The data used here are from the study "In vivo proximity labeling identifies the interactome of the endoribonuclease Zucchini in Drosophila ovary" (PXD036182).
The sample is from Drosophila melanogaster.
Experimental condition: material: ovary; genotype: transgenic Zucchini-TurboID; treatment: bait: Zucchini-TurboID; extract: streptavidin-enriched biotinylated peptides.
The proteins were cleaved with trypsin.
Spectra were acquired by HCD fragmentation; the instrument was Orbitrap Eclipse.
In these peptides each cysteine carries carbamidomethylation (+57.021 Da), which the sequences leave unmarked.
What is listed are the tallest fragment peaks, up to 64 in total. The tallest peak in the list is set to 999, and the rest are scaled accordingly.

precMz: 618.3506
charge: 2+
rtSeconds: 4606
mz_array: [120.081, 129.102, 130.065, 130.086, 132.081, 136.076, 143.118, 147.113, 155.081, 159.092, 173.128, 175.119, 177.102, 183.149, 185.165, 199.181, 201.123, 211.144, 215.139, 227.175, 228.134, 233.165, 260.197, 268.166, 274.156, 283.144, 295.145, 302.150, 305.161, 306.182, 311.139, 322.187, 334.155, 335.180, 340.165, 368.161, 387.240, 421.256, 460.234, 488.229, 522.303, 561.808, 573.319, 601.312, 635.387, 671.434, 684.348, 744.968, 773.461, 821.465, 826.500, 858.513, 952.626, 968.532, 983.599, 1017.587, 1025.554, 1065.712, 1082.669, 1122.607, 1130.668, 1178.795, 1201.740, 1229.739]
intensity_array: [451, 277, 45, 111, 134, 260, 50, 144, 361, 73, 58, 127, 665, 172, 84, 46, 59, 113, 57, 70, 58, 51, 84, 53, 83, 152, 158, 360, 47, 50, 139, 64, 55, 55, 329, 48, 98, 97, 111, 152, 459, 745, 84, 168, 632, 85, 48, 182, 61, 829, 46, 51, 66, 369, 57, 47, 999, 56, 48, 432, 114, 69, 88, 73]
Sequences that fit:
1. IPGFWLTVFR (99%)
Modifications: none
Formula: C63H90N14O12
Error: +0.3 ppm
Share of listed intensity explained: 62%
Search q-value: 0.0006
Taxon: Drosophila melanogaster
Precursor neutral mass: 1234.687 Da
Peptide ends: one end was not made by the enzyme
Stretches of unproven order: none
Matched peaks: 175.119 is y1, 322.187 is y2, 421.256 is y3, 522.303 is y4, 635.387 is y5, 821.465 is y6, 968.532 is y7, 1025.554 is y8, 1122.607 is y9, 561.808 is y9^2, 211.144 is b2, 268.166 is b3, 601.312 is b5, 305.161 is y2-NH3, 183.149 is a2, 573.319 is a5, 155.081 is internal PG, 173.128 is internal TV-CO, 201.123 is internal TV, 215.139 is internal LT, 302.150 is internal PGF, 334.155 is internal FW, 488.229 is internal PGFW, 120.081 is imm(F), 159.092 is imm(W)